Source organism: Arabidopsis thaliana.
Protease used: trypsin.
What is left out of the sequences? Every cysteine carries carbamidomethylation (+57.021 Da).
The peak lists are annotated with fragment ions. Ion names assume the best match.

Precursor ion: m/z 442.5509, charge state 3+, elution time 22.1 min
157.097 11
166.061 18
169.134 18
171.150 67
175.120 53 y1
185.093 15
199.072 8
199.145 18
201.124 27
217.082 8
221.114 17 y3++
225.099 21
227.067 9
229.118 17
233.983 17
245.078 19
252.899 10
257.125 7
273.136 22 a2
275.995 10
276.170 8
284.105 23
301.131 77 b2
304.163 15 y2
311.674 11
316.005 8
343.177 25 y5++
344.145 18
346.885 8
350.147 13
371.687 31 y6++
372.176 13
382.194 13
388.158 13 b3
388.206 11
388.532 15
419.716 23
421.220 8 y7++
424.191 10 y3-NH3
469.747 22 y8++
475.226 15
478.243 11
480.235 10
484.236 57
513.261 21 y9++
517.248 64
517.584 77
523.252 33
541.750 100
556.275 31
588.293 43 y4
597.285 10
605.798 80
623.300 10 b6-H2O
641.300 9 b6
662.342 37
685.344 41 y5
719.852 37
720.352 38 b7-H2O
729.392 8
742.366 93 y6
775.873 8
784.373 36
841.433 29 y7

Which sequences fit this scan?
YHSPVGPFHER
Chance of being right: 99%
Alternative assignments: none

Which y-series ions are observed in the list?
y1, y2, y3, y4, y5, y6, y7, y8 and y9.

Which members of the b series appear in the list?
b2, b3 and b6.

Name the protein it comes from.
(thale cress) hypothetical protein (At1g51580, A0A178WDD2), residues 476 to 486; it is shared, with other genes numbering 2.